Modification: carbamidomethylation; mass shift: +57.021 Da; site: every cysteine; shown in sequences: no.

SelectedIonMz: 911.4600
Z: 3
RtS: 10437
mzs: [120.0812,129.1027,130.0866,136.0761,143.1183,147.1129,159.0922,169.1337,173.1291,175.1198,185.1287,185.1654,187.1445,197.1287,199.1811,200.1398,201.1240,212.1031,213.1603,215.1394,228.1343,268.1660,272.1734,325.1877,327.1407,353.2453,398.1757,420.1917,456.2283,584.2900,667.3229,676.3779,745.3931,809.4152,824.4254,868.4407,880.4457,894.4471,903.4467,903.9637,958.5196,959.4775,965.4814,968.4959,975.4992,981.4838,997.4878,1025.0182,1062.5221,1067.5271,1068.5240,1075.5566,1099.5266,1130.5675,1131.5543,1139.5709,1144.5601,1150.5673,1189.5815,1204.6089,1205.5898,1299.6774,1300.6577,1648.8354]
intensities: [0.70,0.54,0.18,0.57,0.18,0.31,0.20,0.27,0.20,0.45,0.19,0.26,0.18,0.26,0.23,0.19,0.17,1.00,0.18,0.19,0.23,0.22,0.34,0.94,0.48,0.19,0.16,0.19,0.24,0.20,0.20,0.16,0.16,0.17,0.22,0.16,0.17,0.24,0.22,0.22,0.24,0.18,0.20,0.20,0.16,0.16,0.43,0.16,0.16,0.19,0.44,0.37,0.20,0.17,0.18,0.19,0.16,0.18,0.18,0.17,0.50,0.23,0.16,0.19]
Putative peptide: PNLMQTLEGTPVFVHAGPFANIAHGN (90%)
Monoisotopic mass: 2731.3541 Da
Mass error: +1.5 ppm
Observed mass: 2731.358 Da
Residues the ladder does not order: P1-N2, T6-E8, G9-T10, P11-V14, G17-I22, H24-G25
Peak annotations: immonium F at 120.0812 | int. PV-CO at 169.1337 | int. IA at 185.1287 | int. TL-CO at 187.1445 | int. PV at 197.1287 | int. NL-CO at 200.1398 | b2 at 212.1031 | int. TL at 215.1394 | int. NL at 228.1343 | b3 at 325.1877 | y3 at 327.1407 | y4 at 398.1757 | b4 at 456.2283 | b5 at 584.2900 | b6-H2O at 667.3229 | y16^2 at 824.4254 | b16^2 at 868.4407 | y18-H2O^2 at 894.4471 | y18^2 at 903.4467 | y19-NH3^2 at 959.4775 | y10 at 997.4878 | b10-H2O at 1067.5271 | y11 at 1068.5240 | y22-NH3^2 at 1130.5675 | y23^2 at 1204.6089 | y12 at 1205.5898 | b25^2 at 1300.6577

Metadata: The sample under study is from Homo sapiens. Sample conditions: run type: fraction series; strain: HEK293; material: cells; dose: 250 µg peptide; fraction: 05. The peptide ions were fragmented by HCD.